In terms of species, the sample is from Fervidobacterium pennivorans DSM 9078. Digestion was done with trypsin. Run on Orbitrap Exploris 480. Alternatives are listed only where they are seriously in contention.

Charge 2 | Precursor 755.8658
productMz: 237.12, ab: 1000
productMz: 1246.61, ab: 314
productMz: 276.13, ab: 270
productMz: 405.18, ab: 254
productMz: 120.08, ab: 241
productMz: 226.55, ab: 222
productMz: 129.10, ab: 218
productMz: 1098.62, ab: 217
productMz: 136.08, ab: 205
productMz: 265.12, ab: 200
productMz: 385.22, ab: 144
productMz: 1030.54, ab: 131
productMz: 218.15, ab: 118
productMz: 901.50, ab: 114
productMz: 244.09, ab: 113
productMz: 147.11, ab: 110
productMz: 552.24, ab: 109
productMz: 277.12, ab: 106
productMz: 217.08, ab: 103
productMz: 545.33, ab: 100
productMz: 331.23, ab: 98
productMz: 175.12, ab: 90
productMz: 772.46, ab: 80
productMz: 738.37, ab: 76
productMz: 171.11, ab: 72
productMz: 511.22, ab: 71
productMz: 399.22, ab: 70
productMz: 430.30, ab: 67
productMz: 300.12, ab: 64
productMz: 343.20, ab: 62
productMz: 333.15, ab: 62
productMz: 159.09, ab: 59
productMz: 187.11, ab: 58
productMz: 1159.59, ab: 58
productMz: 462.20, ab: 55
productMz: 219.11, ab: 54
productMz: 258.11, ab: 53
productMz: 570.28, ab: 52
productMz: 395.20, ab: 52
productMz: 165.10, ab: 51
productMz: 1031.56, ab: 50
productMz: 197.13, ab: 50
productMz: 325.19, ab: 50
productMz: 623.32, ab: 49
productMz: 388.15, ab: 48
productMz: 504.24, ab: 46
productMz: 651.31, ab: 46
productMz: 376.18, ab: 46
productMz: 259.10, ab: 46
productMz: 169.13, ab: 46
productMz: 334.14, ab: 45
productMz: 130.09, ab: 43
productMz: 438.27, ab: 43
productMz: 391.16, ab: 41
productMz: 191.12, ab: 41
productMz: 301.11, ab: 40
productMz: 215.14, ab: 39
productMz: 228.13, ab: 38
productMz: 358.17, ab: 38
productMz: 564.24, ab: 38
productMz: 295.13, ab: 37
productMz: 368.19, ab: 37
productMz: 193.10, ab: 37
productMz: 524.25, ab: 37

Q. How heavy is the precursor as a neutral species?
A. It is 1509.717 Da, since (m/z − 1.00728) × 2 gives that value.

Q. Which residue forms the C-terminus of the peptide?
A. Lysine (K).

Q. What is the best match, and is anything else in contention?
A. TYSEEENIDVLAK
P(correct): 99%

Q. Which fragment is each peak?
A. {"y(1)": 147.11, "y(2)": 218.15, "y(3)": 331.23, "y(4)": 430.30, "y(5)": 545.33, "y(7)": 772.46, "y(8)": 901.50, "y(9)": 1030.54, "y(10)": 1159.59, "y(11)": 1246.61, "b(2)": 265.12, "y(1)-H2O": 129.10, "y(1)-NH3": 130.09, "b(3)-H2O": 334.14, "a(2)": 237.12, "internal-SE": 217.08, "internal-NI": 228.13, "internal-EN": 244.09, "internal-DVLA": 399.22, "imm Y": 136.08}

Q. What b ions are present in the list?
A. b2.

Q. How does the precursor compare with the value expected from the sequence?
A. A theoretical m/z of 755.8672 puts the error at -1.9 ppm.

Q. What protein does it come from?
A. ATPase with chaperone activity, ATP-binding subunit (Ferpe_0227, H9UA35), residues 154 to 166.